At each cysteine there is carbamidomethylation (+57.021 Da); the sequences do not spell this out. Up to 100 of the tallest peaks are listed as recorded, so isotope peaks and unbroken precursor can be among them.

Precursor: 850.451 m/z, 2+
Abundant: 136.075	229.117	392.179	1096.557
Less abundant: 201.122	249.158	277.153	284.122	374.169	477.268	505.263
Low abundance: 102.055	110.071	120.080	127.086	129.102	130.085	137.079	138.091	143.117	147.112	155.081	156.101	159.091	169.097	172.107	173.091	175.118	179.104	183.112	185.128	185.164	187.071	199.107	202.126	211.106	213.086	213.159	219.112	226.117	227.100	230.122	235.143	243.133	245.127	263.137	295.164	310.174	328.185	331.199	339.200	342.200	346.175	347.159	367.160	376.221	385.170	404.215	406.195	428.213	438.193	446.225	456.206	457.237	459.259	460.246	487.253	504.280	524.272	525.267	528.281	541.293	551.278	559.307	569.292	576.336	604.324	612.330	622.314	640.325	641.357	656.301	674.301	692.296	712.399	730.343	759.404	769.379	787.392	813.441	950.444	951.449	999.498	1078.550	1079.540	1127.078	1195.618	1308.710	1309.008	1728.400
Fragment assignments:
  147.112 y1 +K
  310.174 y2 +Y
  457.237 y3 +F
  528.281 y4 +A
  641.357 y5 +L
  712.399 y6 +A
  813.441 y7 +T
  999.498 y9 +GE
  1096.557 y10 +P
  1195.618 y11 +V
  1308.710 y12 +L
  229.117 b2 +EV
  392.179 b3 +Y
  505.263 b4 +L
  604.324 b5 +V
  129.102 y1-H2O
  130.085 y1-NH3
  1078.550 y10-H2O
  1079.540 y10-NH3
  211.106 b2-H2O
  374.169 b3-H2O
  487.253 b4-H2O
  102.055 a1
  201.122 a2
  477.268 a4
  576.336 a5
  127.086 int(PG-CO)
  155.081 int(PG)
  173.091 int(TA)
  185.128 int(AL)
  185.164 int(LV-CO)
  187.071 int(GE)
  213.159 int(LV)
  219.112 int(AF)
  235.143 int(VY-CO)
  249.158 int(YL-CO)
  263.137 int(VY)
  277.153 int(YL)
  284.122 int(PGE)
  376.221 int(VYL)
  385.170 int(PGET)
  456.206 int(PGETA)
  569.292 int(PGETAL)
  120.080 immonium F
  136.075 immonium Y
  137.079 immonium Y M+1
  202.126 a2 M+1
  230.122 b2 M+1
Rank 1: EVYLVPGETALAFYK (confident)
Mods: none | Molecular formula: C82H122N16O23 | Theoretical neutral mass: 1698.8869 Da | Explained intensity: 81% | Backbone bonds with an ion: 12 of 14 | Neutral mass: 1698.887 Da | Order taken from the database: E1-V2, G7-E8

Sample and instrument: Peptides were produced with trypsin as the protease. Spectra were acquired on Q Exactive. The peak lists were processed by MaxQuant, which moves fragments of known charge to their 1+ m/z.